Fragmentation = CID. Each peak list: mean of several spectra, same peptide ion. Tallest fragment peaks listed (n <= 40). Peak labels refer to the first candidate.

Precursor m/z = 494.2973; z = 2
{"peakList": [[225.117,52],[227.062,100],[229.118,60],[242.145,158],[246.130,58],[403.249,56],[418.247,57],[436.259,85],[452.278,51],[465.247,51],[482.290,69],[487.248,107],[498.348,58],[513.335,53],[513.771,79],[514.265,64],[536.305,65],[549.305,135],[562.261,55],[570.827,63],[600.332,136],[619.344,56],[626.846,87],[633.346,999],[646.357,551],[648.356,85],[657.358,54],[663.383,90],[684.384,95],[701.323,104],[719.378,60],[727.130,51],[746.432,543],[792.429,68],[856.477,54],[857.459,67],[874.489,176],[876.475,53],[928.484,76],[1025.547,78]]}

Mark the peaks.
{"y4+": 536.305, "y5+": 633.346, "y6+": 746.432, "y7+": 874.489, "b2+": 242.145, "b4+": 452.278, "y7-H2O+": 856.477, "y7-NH3+": 857.459, "b2-NH3+": 225.117, "internal PIFE": 487.248}

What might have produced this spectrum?
LQIPIFEK [firm, 99%]

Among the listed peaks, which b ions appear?
b2 and b4.

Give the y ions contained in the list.
y4, y5, y6 and y7.

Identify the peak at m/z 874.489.
The ion y7+ accounts for m/z 874.489: the last 7 residues (QIPIFEK), charge 1+.